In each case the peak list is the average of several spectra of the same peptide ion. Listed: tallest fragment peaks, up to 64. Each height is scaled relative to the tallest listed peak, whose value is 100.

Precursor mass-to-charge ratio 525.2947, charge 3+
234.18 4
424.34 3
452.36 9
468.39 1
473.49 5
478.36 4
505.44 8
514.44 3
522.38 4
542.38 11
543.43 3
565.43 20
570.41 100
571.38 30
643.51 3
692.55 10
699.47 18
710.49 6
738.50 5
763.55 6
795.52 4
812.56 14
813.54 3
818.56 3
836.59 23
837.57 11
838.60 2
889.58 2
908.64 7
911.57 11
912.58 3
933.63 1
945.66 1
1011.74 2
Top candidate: RLGDAGPAGSSVFLVK
P(correct): 90%
Modified residues: none
Elemental formula: C70H116N20O21
Intensity explained: 60%
Bonds covered: 4 of 15
Assigned peaks: b4-H2O+ = 424.34; y11-H2O++ = 522.38; a6+ = 542.38; b6+ = 570.41; b6+ M+1 = 571.38; y6+ = 692.55; b8+ = 738.50; b9+ = 795.52; y8-H2O+ = 818.56; y8+ = 836.59; y8+ M+1 = 837.57; y9-H2O+ = 889.58

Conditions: The origin of the sample is Zea mays. Fragmentation = HCD. Expect fragment mass errors of up to 0.5 m/z.